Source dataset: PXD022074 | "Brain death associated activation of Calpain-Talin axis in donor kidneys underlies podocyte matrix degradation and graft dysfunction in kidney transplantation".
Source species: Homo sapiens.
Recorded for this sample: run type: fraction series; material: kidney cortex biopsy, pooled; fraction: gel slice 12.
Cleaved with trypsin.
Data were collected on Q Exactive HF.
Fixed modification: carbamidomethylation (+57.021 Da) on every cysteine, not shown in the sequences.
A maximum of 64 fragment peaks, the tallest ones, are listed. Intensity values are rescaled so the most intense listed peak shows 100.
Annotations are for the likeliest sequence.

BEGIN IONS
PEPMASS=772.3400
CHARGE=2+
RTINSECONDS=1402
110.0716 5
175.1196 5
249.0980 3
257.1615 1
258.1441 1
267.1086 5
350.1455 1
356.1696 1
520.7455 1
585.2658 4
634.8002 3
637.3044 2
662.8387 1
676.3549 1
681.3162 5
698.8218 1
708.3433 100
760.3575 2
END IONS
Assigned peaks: no assignments
Ranking: unassigned